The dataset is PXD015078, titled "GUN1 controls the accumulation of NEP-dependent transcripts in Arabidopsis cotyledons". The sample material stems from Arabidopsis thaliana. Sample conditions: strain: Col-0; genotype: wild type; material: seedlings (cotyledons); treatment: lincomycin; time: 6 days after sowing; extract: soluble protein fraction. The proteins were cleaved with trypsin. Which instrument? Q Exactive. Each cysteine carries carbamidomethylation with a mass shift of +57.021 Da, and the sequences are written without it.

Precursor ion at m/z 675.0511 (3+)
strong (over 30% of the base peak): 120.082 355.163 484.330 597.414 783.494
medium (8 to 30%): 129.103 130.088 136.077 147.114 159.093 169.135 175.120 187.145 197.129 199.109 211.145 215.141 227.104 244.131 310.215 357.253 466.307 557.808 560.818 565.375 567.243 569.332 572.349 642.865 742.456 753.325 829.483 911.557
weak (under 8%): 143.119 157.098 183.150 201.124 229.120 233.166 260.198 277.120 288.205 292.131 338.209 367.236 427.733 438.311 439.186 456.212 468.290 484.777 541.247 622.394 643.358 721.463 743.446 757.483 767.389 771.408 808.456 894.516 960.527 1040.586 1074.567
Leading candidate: VGVPVLGVVENMSGLSQPLK [near certain, 99%]
Modifications: none
Chemical formula: C90H155N23O27S
Explained intensity: 24%
Bond coverage: 12 of 19
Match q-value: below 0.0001
Protein match: Cytosolic Fe-S cluster assembly factor NBP35 (NBP35, Q8H1Q2)
Order not fixed by the main ion series: V1-G2, V3-L6, V9-E10, G14-L15, S16-Q17
Assignments: 129.103 = a2 | 130.088 = y1-17 | 147.114 = y1 | 157.098 = b2 | 260.198 = y2 | 310.215 = int PVL | 357.253 = y3 | 367.236 = int PVLG | 466.307 = int PVLGV | 468.290 = y4-17 | 565.375 = b6 | 572.349 = y5 | 622.394 = b7 | 721.463 = b8 | 742.456 = y7 | 829.483 = y8 | 960.527 = y9 | 1074.567 = y10